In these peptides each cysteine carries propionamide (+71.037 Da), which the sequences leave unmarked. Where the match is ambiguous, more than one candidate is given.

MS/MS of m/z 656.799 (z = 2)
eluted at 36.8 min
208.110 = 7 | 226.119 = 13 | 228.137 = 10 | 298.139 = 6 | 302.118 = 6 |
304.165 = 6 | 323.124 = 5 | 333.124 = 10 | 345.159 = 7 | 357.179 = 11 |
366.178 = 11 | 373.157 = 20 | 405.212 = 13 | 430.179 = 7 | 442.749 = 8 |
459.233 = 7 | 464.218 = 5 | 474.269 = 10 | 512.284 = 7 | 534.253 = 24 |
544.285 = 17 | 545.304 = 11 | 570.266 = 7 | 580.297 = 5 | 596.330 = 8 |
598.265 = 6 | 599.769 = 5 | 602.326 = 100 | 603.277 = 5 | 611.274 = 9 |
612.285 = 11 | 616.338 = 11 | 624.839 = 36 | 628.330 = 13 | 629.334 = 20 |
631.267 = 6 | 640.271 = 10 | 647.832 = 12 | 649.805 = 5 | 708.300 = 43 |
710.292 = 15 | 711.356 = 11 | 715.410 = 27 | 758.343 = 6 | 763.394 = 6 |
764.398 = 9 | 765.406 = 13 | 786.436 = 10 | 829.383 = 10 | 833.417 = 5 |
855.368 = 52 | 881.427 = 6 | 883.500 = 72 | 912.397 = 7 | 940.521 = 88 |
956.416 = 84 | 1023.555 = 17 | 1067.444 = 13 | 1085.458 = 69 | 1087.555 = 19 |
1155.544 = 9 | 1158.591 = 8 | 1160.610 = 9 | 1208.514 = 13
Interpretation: NLETFCEETR
Chance of being right: 0.99
PTMs: only the fixed ones | Formula: C54H85N15O21S | Theoretical neutral mass: 1311.5765 Da | Matched intensity: 29% | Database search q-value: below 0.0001 | Protein's organism: Homo sapiens | Precursor neutral mass: 1311.583 Da
Assignments:
* 405.212 = y3
* 534.253 = y4
* 708.300 = y5
* 855.368 = y6
* 956.416 = y7
* 1085.458 = y8
* 599.769 = y9++
* 228.137 = b2
* 357.179 = b3
* 1067.444 = y8-H2O

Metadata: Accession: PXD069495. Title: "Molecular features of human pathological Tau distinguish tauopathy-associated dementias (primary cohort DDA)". The sample was prepared from Homo sapiens. Sample details: material: cerebral cortex; clinical group: chronic traumatic encephalopathy; extract: sarkosyl-insoluble fraction. The peptides come from proteins digested with trypsin. Instrument of acquisition: timsTOF Pro.